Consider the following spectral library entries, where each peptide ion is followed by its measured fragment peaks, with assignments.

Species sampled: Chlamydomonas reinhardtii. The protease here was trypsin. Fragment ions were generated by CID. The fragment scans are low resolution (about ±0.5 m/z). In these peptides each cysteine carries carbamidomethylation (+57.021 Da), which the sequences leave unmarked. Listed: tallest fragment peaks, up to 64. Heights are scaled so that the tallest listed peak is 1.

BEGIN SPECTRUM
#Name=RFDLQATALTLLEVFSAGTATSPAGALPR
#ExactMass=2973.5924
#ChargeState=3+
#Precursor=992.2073
# mz	RelativeIntensity	annotation
385.35	0.083	y3
681.53	0.578	y7
682.57	0.151	y7 isotope
768.59	0.397	y8
769.60	0.113	y8 isotope
786.76	0.072	b14^2+
869.58	0.362	y9
870.57	0.134	y9 isotope
903.66	0.057
921.17	0.064
930.04	0.078
930.72	0.081
938.77	0.063
940.61	0.145	y10
941.66	0.059	y10 isotope
955.68	0.062
958.93	0.070
961.60	0.066
964.13	0.061
967.48	0.081	b18^2+
968.37	0.067
970.76	0.118
971.75	0.073
973.55	0.089
974.57	0.170
975.59	0.072
980.53	0.166	y20^2+
1016.77	0.059	b9
1017.98	0.067
1018.85	0.072
1035.92	0.115
1041.70	0.123	y11
1044.95	0.294
1045.94	0.069
1053.57	0.119	b20^2+
1054.17	0.154
1055.16	0.057
1063.06	0.063
1080.66	0.157	y12-18
1081.59	0.069	y12-18 isotope
1082.35	0.065
1095.09	0.220	b21-18^2+
1095.93	0.119
1098.72	0.198	y12
1099.76	0.090	y12 isotope
1104.42	0.384	b21^2+
1105.37	0.087
1117.30	0.079
1129.53	0.126
1130.31	0.211
1138.88	0.459	b22-18^2+
1139.74	0.096
1147.86	0.468	b22^2+
1148.72	0.141
1151.73	0.059	y13-18
1230.75	0.068	b11
1231.90	0.074	b24^2+
1287.02	0.185
1296.02	0.547	b26^2+
1296.87	0.189
1343.54	0.299	b27-18^2+
1344.29	0.075
1352.52	1.000	b27^2+
1353.34	0.324
END SPECTRUM
ID confidence: almost certain